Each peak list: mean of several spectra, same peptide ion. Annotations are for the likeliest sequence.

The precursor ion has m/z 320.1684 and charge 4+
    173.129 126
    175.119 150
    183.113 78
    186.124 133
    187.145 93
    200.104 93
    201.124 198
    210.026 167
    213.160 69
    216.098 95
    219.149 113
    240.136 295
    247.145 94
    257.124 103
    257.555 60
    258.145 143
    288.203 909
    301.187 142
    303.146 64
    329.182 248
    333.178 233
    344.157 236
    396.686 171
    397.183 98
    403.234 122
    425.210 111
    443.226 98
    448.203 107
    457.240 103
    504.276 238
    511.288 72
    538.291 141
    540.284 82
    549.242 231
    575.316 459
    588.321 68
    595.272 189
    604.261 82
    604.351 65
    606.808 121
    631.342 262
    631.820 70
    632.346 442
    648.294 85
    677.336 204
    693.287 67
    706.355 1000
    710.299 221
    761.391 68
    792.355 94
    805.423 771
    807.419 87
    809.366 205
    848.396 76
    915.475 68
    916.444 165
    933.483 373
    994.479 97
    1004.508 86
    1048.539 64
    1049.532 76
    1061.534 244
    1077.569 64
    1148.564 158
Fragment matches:
mz,ion
175.119,y1 +R
288.203,y2 +L
403.234,y3 +D
504.276,y4 +T
575.316,y5 +A
201.124,b2 +LS
258.145,b3 +G
329.182,b4 +A
457.240,b5 +Q
183.113,b2-H2O
240.136,b3-H2O
173.129,a2
301.187,a4
216.098,internal SGA
257.124,internal GAQ
344.157,internal SGAQ
Possible identities:
1. LSGAQVM[Oxidation]ATDLR	0.99
Monoisotopic mass: 1276.6445 Da
Cleavages seen: 9 of 11
Source protein: UDP-N-acetylglucosamine 1-carboxyvinyltransferase (murA, P0A749)
Protein positions: 360-371

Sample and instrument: This sample is of Escherichia coli origin. Precursors were fragmented using HCD.